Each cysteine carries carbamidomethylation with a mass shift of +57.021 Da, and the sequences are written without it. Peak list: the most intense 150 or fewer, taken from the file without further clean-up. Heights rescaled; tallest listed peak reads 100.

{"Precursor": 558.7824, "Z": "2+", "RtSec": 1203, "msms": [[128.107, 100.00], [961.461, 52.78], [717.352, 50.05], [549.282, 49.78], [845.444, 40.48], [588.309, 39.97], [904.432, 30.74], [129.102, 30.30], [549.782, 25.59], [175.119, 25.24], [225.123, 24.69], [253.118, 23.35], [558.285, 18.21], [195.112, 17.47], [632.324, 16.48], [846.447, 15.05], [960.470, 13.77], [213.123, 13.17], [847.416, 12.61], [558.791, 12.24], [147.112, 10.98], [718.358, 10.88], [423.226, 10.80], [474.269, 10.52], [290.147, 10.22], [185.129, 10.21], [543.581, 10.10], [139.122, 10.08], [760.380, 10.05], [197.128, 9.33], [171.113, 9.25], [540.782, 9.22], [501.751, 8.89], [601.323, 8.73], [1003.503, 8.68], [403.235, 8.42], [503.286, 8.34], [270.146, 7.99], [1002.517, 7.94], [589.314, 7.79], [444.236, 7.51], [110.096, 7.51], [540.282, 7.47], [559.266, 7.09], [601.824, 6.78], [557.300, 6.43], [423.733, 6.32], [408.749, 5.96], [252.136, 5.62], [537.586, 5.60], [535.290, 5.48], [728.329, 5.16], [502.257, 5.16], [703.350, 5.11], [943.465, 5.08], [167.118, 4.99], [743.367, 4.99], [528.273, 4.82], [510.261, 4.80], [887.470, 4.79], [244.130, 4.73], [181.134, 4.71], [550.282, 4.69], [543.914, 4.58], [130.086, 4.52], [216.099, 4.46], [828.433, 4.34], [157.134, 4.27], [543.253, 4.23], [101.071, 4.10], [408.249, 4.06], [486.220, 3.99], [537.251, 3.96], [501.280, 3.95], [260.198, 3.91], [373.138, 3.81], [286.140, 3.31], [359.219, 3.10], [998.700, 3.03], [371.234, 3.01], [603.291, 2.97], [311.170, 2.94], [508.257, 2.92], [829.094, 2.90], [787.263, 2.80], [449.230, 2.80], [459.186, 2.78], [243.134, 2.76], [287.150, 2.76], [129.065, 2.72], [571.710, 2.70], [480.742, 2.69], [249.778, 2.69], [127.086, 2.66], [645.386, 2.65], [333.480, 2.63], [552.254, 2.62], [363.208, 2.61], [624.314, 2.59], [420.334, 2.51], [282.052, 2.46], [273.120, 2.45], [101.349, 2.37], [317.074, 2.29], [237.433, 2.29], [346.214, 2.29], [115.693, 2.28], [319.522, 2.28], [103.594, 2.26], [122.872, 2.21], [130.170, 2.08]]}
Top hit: [Carbamyl]-LDKENALDR
Conf.: 0.50
Not ruled out: [Carbamyl]-LDKENAIDR - 0.50
The I/L forms fit the peaks equally well.
Observed mass: 1115.550 Da
Peak annotations, taking the likeliest candidate:
129.102 → a_1
175.119 → y_1
244.130 → a_2
273.120 → y_2-NH3
286.140 → y_5-NH3++
290.147 → y_2
403.235 → y_3
423.226 → y_7++
474.269 → y_4
480.742 → y_8++
588.309 → y_5
589.314 → y_5 M+1
717.352 → y_6
718.358 → y_6 M+1
828.433 → y_7-NH3
845.444 → y_7
846.447 → y_7 M+1
960.470 → y_8

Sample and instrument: organism=Homo sapiens. The peptides come from proteins digested with trypsin. Peptides were fragmented with HCD.